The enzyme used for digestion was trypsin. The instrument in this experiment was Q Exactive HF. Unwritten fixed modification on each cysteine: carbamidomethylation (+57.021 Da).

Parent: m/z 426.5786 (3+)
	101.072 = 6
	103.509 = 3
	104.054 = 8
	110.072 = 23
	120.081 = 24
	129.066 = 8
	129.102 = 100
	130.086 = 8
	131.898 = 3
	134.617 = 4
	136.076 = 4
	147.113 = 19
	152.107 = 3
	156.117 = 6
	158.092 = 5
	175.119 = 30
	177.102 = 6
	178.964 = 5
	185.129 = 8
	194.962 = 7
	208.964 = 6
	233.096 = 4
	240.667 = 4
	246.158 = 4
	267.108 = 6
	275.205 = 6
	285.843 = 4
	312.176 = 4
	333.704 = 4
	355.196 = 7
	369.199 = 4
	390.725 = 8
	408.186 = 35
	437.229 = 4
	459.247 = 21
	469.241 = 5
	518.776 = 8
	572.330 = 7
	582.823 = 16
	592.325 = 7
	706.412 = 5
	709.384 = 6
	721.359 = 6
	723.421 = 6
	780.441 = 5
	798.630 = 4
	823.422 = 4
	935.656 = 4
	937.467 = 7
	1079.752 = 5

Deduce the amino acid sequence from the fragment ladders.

Precursor: m/z 426.5786; charge: 3+; neutral mass: 1276.714 Da.

The y series goes from the C-terminus, and its starting value is water plus a proton (19.018):
y1 175.119: +156.101 = R
y2 312.176: +137.057 = H
y3 459.247: +147.071 = F
y4 572.330: +113.083 = L/I
y5 709.384: +137.054 = H
y6 823.422: +114.038 = N
y7 937.467: +114.045 = N
From the final y ion to the full peptide (MH+): 340.25 = a gap (residues unknown)

Result: <gap 340.25>NNHLFHR, incomplete where a mass is shown. I and L are not distinguished.

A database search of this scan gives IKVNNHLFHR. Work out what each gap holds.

- IKV: calculated 340.247, observed 340.25
Total: 1276.715 Da calculated, 1276.714 Da from the precursor.

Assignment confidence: confident
Identified fragments: y1 at 175.119, Imm-F at 120.081, Imm-H at 110.072, y3 at 459.247, y9++ at 582.823, y8++ at 518.776, y4 at 572.330, y7 at 937.467, y5++ at 355.196, y5 at 709.384, y1-NH3 at 158.092, y7++ at 469.241, b6 at 706.412, y6 at 823.422, y2 at 312.176